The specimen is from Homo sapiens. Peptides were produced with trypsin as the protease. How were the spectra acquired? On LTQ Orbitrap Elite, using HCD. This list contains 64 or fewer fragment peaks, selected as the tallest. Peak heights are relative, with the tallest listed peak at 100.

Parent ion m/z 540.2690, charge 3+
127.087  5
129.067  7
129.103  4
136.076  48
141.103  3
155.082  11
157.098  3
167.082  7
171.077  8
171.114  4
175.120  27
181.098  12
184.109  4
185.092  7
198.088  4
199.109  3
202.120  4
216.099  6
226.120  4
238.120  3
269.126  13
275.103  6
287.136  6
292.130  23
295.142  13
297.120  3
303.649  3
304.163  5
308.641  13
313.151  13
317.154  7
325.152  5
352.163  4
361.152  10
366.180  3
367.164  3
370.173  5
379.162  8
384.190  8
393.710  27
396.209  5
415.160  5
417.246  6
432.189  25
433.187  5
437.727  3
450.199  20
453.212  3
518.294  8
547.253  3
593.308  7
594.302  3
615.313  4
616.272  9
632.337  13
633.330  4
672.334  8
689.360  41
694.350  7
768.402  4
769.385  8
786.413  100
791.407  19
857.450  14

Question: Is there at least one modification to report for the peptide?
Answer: Negative.

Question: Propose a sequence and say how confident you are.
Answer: YQSAPSQAPGNTIER
Match confidence: very strong

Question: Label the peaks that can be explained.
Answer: 175.12 y1, 304.16 y2, 417.25 y3, 518.29 y4, 632.34 y5, 689.36 y6, 786.41 y7, 393.71 y7++, 857.45 y8, 292.13 b2, 379.16 b3, 450.20 b4, 547.25 b5, 287.14 y2-NH3, 615.31 y5-NH3, 672.33 y6-NH3, 768.40 y7-H2O, 769.39 y7-NH3, 275.10 b2-NH3, 361.15 b3-H2O, 432.19 b4-H2O, 616.27 b6-H2O, 127.09 PG-CO internal, 155.08 PG internal, 157.10 PS-CO internal, 167.08 PS-H2O internal, 185.09 PS internal, 198.09 QS-H2O internal, 216.10 QS internal, 226.12 APG internal, 269.13 PGN internal, 295.14 PSQ-H2O internal, 313.15 PSQ internal, 370.17 PGNT internal, 384.19 QSAP internal, 136.08 imm(Y)

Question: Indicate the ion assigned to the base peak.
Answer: The ion at m/z 786.413 is y7, corresponding to the last 7 residues (PGNTIER), charge 1+.

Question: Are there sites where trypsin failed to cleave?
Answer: It has none.